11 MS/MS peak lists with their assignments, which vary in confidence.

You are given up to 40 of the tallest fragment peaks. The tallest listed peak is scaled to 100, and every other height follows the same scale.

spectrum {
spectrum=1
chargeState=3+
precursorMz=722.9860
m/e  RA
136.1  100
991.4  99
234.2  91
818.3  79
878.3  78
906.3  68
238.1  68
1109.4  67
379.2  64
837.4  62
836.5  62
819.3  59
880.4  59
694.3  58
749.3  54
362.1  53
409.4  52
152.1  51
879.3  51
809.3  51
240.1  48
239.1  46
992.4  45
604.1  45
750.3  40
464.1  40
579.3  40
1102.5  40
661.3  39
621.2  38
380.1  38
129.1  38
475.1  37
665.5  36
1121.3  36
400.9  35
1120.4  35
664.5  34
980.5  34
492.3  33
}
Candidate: unknown

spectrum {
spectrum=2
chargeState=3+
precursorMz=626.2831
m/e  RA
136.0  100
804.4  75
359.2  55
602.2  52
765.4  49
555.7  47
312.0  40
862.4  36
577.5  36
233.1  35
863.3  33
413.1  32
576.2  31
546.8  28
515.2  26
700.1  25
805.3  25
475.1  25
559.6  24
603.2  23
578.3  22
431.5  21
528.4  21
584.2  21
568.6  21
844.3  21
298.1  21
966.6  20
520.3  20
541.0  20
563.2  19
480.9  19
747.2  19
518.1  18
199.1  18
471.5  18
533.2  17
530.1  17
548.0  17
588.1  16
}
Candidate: TPVDYIDLPYSSS[+79.9663]PSR
Est. probability: 70%
Close rivals: TPVDYIDLPYS[+79.9663]SSPSR, 20%; TPVDYIDLPYSS[+79.9663]SPSR, 10%
These differ only in where the modification sits.
Fragment annotation (top candidate):
136.0  immonium Y
199.1  b2
298.1  b3
359.2  y3
413.1  b4
480.9  y8^2
515.2  y5-98
528.4  y9-18^2
576.2  b5
602.2  y6-98 or y11-98^2
700.1  y6
765.4  y7-98
804.4  b7
805.3  b7 iso1
862.4  y8-98
863.3  y7

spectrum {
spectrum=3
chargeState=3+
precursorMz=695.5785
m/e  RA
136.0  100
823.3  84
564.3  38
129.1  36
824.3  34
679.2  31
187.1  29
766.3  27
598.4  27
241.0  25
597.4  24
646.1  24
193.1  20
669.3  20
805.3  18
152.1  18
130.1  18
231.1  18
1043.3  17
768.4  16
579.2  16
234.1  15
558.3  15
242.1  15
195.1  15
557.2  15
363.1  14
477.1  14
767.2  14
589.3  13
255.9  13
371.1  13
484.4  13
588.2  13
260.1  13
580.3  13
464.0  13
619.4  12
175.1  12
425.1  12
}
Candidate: no peptide assigned

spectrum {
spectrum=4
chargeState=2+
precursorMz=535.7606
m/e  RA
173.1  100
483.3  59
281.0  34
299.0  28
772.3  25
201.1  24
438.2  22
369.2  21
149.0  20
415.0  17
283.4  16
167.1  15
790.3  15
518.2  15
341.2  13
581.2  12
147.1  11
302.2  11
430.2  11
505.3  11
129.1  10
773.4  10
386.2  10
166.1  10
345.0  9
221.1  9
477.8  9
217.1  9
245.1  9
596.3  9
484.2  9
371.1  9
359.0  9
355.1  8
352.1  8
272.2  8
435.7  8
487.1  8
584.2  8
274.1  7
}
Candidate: SITSTPLS[+79.9663]GK
Est. probability: 98%
Fragment annotation:
129.1  y1-18
147.1  y1
173.1  a2
201.1  b2
274.1  a3
302.2  b3
371.1  y3
386.2  y4-98
435.7  y8^2
483.3  y5-98
581.2  y5
584.2  y6-98
772.3  y8-98
773.4  y8-98 iso1

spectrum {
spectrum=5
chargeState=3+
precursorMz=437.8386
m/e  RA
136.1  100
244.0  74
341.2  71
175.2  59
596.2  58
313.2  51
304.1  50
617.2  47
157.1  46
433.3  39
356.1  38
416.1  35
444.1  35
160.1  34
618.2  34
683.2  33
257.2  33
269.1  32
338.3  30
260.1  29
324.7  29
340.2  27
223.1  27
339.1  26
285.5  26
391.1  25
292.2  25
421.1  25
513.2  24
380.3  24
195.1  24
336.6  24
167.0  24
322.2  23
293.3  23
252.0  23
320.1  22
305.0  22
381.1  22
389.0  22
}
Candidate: RSS[+79.9663]MSSYEER
Est. probability: 35%
Close rivals: RS[+79.9663]SMSSYEER, 35%; RSSMS[+79.9663]SYEER, 30%
These differ only in where the modification sits.
Fragment annotation (top candidate):
136.1  immonium Y
157.1  y1-18 or b3-98^2
175.2  y1
244.0  b2
304.1  y2
313.2  b3-98
391.1  b7-98^2
433.3  y3
444.1  b4-98
596.2  y4
683.2  y5

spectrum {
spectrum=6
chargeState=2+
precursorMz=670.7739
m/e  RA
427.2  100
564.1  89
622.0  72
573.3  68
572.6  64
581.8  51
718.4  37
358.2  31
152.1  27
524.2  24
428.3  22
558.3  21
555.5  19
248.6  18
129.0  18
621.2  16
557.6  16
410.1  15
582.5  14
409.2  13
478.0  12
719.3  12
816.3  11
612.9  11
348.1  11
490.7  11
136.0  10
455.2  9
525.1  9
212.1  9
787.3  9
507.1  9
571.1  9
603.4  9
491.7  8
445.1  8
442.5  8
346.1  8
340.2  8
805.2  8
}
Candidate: RNSS[+79.9663]PPPS[+79.9663]PNK
Est. probability: 70%
Close rivals: RNS[+79.9663]SPPPS[+79.9663]PNK, 15%; RNS[+79.9663]S[+79.9663]PPPSPNK, 10%
These differ only in where the modification sits.
Fragment annotation (top candidate):
129.0  a1 or y1-18
358.2  y3 or b3
427.2  b4-98 or y4-98
507.1  b4-18 or y4-18
524.2  y5-98 or b5-98
622.0  prec-98^2
718.4  y7-98
816.3  y7 or b7

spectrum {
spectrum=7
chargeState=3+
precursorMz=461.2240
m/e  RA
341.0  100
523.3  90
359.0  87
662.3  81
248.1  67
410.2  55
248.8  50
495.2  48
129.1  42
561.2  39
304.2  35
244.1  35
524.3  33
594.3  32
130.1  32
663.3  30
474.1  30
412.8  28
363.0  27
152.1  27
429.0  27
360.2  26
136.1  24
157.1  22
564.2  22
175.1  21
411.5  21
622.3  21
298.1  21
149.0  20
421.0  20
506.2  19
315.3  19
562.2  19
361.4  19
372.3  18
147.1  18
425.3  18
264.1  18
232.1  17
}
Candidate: RS[+79.9663]PSIVTSNQGR
Est. probability: 55%
Close rivals: RSPS[+79.9663]IVTSNQGR, 40%
These differ only in where the modification sits.
Fragment annotation (top candidate):
129.1  a1
157.1  y1-18
175.1  y1
232.1  y2
372.3  y7-18^2
410.2  b4-98
411.5  b7^2
421.0  b3
474.1  y4
523.3  b5-98
524.3  b5-98 iso1
561.2  y5
562.2  y5 iso1
564.2  y11-98^2
622.3  b6-98
662.3  y6
663.3  y6 iso1

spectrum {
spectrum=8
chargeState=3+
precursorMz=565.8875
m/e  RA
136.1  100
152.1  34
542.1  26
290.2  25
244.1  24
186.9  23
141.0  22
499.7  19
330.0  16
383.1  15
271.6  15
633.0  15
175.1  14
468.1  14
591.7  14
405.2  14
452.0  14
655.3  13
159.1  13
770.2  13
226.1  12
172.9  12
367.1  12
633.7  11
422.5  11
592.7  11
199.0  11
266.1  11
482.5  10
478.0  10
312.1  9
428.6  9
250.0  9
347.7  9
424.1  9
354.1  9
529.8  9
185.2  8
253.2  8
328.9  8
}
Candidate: ADGATS[+79.9663]DDLDLHDDR
Est. probability: 90%
Close rivals: ADGAT[+79.9663]SDDLDLHDDR, 5%
These differ only in where the modification sits.
Fragment annotation (top candidate):
159.1  a2
175.1  y1
226.1  b3-18
244.1  b3
271.6  y4^2
290.2  y2
405.2  y3
499.7  y8^2
591.7  y10-98^2
655.3  y5
770.2  y6

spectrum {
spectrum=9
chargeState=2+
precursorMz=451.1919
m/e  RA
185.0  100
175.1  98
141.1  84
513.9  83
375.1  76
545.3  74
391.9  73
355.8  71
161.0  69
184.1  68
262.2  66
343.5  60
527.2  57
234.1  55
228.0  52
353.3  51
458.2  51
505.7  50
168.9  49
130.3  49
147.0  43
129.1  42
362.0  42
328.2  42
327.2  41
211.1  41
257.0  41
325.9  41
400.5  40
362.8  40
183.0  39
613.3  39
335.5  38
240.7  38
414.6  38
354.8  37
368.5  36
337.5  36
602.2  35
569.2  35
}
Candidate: GGGSS[+79.9663]TLSR
Est. probability: 40%
Close rivals: GGGS[+79.9663]STLSR, 40%; GGGSST[+79.9663]LSR, 15%
These differ only in where the modification sits.
Fragment annotation (top candidate):
175.1  y1
262.2  y2
328.2  b5-98
375.1  y3
527.2  b6
545.3  y5-98

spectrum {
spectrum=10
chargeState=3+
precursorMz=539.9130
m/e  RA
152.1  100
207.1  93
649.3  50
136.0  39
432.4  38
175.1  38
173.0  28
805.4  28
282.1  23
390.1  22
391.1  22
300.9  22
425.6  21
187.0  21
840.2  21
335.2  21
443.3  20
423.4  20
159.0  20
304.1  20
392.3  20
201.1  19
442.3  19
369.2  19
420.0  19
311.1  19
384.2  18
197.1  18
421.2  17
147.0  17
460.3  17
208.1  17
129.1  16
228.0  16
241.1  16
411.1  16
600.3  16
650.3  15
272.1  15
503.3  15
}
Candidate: SFSLASSGNS[+79.9663]PISQR
Est. probability: 95%
Fragment annotation:
152.1  y2^2
175.1  y1
207.1  a2
300.9  y5^2
304.1  b3-18
369.2  b8^2
384.2  y6^2
390.1  y3
432.4  y7-18^2
503.3  y4
600.3  y5
649.3  y12^2 or b13-18^2

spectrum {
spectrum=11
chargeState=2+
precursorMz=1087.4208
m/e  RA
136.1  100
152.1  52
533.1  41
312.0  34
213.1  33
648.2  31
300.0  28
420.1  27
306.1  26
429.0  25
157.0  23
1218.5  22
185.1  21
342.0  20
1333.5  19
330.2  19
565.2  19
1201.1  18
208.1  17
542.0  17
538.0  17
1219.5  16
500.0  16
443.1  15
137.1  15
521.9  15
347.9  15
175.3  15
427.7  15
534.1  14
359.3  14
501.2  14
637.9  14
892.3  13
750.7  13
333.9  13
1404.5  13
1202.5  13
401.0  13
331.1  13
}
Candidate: SPDEATAADQES[+79.9663]EDDLSASR
Est. probability: 98%
Fragment annotation:
157.0  a2 or y1-18
185.1  b2
300.0  b3
401.0  a4
420.1  y4
429.0  b4
500.0  b5
533.1  y5
534.1  y5 iso1
648.2  y6
892.3  y8
1218.5  y11-98
1219.5  y11-98 iso1
1333.5  y12-98
1404.5  y13-98

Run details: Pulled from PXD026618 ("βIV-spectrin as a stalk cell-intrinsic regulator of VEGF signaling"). The specimen is from Mus musculus. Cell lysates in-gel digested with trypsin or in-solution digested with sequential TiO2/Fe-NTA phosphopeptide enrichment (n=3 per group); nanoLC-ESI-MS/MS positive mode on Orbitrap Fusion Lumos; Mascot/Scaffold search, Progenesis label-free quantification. Note that the instrument was Orbitrap Fusion Lumos. Fragment tolerance: 0.5 m/z.